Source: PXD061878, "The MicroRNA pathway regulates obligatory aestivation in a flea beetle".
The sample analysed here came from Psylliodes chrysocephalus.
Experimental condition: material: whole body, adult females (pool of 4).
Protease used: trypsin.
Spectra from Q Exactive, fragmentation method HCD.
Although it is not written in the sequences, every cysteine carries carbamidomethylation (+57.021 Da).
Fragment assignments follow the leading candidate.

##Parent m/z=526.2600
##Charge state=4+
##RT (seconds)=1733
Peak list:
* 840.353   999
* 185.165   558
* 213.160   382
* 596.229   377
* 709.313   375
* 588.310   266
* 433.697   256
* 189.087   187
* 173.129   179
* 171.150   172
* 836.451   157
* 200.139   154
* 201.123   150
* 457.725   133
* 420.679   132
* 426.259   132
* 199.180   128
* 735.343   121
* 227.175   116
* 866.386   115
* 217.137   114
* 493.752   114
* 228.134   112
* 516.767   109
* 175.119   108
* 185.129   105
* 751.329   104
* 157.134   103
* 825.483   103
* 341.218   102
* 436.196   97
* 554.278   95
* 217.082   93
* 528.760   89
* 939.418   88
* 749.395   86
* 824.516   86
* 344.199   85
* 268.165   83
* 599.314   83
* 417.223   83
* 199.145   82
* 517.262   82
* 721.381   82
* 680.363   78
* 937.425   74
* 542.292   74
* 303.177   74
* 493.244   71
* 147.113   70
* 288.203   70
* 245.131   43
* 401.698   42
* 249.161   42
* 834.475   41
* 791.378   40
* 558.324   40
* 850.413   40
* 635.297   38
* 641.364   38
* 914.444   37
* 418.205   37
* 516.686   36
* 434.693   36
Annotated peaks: 175.119 is y1 +R, 417.223 is y4 +GAN, 554.278 is y5 +H, 914.444 is y9, 457.725 is y9^2+, 493.244 is y10^2+ +A, 528.760 is y11^2+ +A, 635.297 is y19^3+, 199.145 is b2 +VV, 866.386 is y17-H2O^2+, 171.150 is a2
Match: VVPGLYACGEAASSSVHGANR
Certainty: probable
Molecular formula: C88H140N28O30S
Share of listed intensity explained: 12%
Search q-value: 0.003
Protein's organism: Psylliodes chrysocephalus
Observed mass: 2101.011 Da
Stretches of unproven order: P3-E10, S13-V16, G18-N20